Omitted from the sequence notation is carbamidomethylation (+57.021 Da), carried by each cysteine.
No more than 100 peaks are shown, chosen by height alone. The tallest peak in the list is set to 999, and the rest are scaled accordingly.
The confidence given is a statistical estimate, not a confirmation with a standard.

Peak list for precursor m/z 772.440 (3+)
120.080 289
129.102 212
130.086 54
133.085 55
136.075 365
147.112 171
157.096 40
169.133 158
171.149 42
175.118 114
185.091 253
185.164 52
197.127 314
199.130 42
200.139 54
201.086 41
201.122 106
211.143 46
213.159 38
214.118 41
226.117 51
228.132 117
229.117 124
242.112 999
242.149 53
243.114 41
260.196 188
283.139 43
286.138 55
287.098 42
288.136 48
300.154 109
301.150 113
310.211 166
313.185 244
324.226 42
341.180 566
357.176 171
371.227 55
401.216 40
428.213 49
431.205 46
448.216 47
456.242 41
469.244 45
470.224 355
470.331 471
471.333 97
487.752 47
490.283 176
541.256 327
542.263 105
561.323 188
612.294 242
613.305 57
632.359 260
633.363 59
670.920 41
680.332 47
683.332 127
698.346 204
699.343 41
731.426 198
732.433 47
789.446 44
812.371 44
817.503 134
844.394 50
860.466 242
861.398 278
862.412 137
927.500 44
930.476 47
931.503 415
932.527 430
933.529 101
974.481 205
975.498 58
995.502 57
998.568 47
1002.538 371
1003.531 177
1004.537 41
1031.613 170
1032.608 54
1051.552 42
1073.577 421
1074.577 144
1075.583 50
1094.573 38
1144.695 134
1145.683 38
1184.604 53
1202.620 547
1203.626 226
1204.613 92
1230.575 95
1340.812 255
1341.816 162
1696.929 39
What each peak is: 147.112 y(1); 260.196 y(2); 470.331 y(4); 817.503 y(7); 932.527 y(8); 1031.613 y(9); 1144.695 y(10); 1340.812 y(12); 670.920 y(12) 2+; 469.244 b(5); 698.346 b(7); 861.398 b(8); 974.481 b(9); 129.102 y(1)-H2O; 130.086 y(1)-NH3; 680.332 b(7)-H2O; 844.394 b(8)-NH3; 242.112 internal PSG; 310.211 internal IPV; 324.226 internal LPL; 456.242 internal PSGLT; 120.080 immonium F; 136.075 immonium Y; 243.114 internal PSG M+1; 471.333 y(4) M+1; 933.529 y(8) M+1; 1032.608 y(9) M+1; 1341.816 y(12) M+1
Matches:
1) NPSGLTQYIPVLVDSFLPLLK at M+1: 90%
Molecular formula: C110H176N24O30; Calculated mass: 2313.2984 Da; Backbone bonds with an ion: 11 of 20; Protein: Stalled ribosome sensor GCN1 (GCN1, Q92616); Residues: 869-889; Observed mass: 2314.298 Da (M+1 peak); Residues whose order the peaks leave open: N1-L5, T6-Q7, P10-V11, S15-L17, P18-L19

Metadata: The sample originates from Homo sapiens. The sample: run type: fraction series; strain: HEK293; material: cells; dose: 1 mg peptide; fraction: 01. Digestion was done with trypsin. Tandem mass spectra were obtained by HCD.